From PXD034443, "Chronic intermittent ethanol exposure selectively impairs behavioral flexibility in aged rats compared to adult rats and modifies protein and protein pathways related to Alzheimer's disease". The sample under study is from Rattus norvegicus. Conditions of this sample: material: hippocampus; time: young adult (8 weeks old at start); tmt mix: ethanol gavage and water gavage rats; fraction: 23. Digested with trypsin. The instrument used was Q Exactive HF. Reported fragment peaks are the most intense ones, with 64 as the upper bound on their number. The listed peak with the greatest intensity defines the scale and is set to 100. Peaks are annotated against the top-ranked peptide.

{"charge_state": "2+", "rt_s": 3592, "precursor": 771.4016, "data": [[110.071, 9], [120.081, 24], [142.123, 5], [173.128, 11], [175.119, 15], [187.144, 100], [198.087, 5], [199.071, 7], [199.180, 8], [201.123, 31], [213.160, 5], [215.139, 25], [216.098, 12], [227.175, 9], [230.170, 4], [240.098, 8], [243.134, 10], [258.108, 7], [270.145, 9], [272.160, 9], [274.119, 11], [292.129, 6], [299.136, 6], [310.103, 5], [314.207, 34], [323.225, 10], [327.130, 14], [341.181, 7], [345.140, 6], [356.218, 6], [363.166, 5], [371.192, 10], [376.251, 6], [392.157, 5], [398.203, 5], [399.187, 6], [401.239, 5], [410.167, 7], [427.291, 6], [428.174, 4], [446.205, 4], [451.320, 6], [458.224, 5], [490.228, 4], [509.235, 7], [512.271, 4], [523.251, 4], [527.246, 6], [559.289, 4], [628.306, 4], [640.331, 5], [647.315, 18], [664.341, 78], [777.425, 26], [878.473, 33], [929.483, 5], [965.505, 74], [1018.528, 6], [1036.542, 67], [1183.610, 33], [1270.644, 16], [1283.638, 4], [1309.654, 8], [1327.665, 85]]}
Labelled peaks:
175.119,y1
777.425,y6
965.505,y8
1036.542,y9
1183.610,y10
1270.644,y11
1327.665,y12
215.139,b2
272.160,b3
647.315,y5-NH3
1018.528,y9-H2O
1309.654,y12-H2O
341.181,b4-H2O
559.289,b6-H2O
187.144,a2
292.129,int. YQ
363.166,int. GSFA
490.228,int. PTYQ
120.081,immonium F
Peptide: TIGSFASTLPTYQR
Probability correct: 0.99
Next best: none close
Molecular formula: C69H108N18O22
Theoretical neutral mass: 1540.7886 Da
Mass error: +0.1 ppm
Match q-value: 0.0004
Precursor neutral mass: 1540.789 Da
Order not fixed by the main ion series: T1-I2, S7-T8, L9-Q13